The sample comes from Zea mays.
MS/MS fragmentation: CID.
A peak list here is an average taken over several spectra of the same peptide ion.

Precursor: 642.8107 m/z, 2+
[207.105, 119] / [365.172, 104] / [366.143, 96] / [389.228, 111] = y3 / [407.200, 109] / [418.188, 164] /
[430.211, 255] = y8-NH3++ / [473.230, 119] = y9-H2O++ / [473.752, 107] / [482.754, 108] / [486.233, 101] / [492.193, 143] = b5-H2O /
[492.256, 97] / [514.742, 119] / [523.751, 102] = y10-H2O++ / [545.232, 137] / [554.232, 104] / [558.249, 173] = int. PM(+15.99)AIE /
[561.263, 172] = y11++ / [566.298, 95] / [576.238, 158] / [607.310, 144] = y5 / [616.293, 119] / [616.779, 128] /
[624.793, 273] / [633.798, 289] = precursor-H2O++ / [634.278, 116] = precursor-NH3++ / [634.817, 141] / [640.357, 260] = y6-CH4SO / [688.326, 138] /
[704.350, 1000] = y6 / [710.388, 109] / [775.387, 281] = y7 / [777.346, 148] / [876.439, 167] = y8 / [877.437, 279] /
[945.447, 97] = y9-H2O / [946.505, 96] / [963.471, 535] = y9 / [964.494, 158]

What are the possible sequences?
  YGTSTAPM(+15.99)AIEK - firm

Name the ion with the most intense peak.
At m/z 704.350: y6, corresponding to the last 6 residues (PMAIEK), charge 1+.

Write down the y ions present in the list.
y3, y5, y6, y7, y8, y9 and y11.

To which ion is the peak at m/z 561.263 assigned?
The ion y11++ accounts for m/z 561.263: the last 11 residues (GTSTAPMAIEK), charge 2+.